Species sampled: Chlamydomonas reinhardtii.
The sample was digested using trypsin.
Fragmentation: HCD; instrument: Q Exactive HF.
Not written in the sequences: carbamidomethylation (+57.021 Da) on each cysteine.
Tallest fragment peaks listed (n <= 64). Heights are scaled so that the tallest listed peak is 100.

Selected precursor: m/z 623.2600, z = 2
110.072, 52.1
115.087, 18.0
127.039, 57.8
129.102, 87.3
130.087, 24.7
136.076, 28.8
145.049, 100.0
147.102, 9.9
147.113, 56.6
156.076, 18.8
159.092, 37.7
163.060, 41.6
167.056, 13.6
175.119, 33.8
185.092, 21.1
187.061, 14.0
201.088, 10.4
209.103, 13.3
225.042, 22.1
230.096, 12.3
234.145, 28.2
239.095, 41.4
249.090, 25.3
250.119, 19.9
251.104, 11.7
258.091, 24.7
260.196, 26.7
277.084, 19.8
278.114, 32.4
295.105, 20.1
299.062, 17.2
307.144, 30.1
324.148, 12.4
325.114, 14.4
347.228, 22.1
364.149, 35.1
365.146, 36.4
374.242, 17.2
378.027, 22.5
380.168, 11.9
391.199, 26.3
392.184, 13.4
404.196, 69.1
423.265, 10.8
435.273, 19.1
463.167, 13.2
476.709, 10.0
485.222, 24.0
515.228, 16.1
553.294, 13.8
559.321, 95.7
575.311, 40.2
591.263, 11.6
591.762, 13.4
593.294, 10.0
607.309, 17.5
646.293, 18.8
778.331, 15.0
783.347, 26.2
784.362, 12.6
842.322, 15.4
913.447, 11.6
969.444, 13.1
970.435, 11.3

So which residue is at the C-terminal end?
Residue: lysine (K).

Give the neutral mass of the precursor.
M = (m/z − 1.00728) × 2 = 1244.505 Da.

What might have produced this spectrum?
M(+15.99)EWHNQPCK, almost certain, 99%

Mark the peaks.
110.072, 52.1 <Imm-H>
115.087, 18.0 <unassigned>
127.039, 57.8 <unassigned>
129.102, 87.3 <y1-H2O>
130.087, 24.7 <y1-NH3>
136.076, 28.8 <unassigned>
145.049, 100.0 <unassigned>
147.102, 9.9 <unassigned>
147.113, 56.6 <y1>
156.076, 18.8 <unassigned>
159.092, 37.7 <Imm-W>
163.060, 41.6 <unassigned>
167.056, 13.6 <unassigned>
175.119, 33.8 <unassigned>
185.092, 21.1 <unassigned>
187.061, 14.0 <unassigned>
201.088, 10.4 <unassigned>
209.103, 13.3 <unassigned>
225.042, 22.1 <unassigned>
230.096, 12.3 <unassigned>
234.145, 28.2 <unassigned>
239.095, 41.4 <unassigned>
249.090, 25.3 <a2>
250.119, 19.9 <unassigned>
251.104, 11.7 <unassigned>
258.091, 24.7 <unassigned>
260.196, 26.7 <unassigned>
277.084, 19.8 <b2>
278.114, 32.4 <unassigned>
295.105, 20.1 <unassigned>
299.062, 17.2 <unassigned>
307.144, 30.1 <y2>
324.148, 12.4 <unassigned>
325.114, 14.4 <unassigned>
347.228, 22.1 <unassigned>
364.149, 35.1 <unassigned>
365.146, 36.4 <unassigned>
374.242, 17.2 <unassigned>
378.027, 22.5 <unassigned>
380.168, 11.9 <int HNQ>
391.199, 26.3 <unassigned>
392.184, 13.4 <y6^2>
404.196, 69.1 <y3>
423.265, 10.8 <unassigned>
435.273, 19.1 <unassigned>
463.167, 13.2 <b3>
476.709, 10.0 <y7-NH3^2>
485.222, 24.0 <y7^2>
515.228, 16.1 <y4-NH3>
553.294, 13.8 <unassigned>
559.321, 95.7 <unassigned>
575.311, 40.2 <unassigned>
591.263, 11.6 <precursor-CH4SO^2>
591.762, 13.4 <precursor-CH4SO^2+i>
593.294, 10.0 <unassigned>
607.309, 17.5 <unassigned>
646.293, 18.8 <y5>
778.331, 15.0 <unassigned>
783.347, 26.2 <y6>
784.362, 12.6 <unassigned>
842.322, 15.4 <b6>
913.447, 11.6 <unassigned>
969.444, 13.1 <y7>
970.435, 11.3 <unassigned>

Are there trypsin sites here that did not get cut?
It has none.

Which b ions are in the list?
b2, b3 and b6.

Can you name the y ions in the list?
y1, y2, y3, y5, y6 and y7.